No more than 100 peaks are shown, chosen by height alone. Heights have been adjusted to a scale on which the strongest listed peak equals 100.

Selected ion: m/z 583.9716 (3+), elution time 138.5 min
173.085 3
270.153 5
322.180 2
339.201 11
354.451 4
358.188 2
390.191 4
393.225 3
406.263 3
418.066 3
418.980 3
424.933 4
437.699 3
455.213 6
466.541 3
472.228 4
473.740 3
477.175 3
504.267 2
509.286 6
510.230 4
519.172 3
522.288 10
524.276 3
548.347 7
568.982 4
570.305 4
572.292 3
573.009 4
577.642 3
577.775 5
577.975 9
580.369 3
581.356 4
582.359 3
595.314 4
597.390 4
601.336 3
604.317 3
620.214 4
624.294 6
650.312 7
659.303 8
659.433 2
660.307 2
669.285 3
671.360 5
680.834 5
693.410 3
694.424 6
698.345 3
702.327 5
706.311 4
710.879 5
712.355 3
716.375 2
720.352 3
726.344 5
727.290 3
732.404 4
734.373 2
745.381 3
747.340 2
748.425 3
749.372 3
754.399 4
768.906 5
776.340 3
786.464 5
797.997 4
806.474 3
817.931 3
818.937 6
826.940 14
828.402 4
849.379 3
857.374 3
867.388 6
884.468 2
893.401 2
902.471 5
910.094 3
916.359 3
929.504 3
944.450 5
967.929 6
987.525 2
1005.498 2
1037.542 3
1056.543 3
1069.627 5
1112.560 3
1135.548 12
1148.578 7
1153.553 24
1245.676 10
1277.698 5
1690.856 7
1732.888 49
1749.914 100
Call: no peptide assigned
Measured neutral mass: 1748.893 Da

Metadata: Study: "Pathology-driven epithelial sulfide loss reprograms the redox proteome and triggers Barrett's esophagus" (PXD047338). Material from Homo sapiens was analysed. Experimental condition: material: esophageal biopsy. Protein digestion was performed with trypsin. Which instrument? timsTOF Pro 2.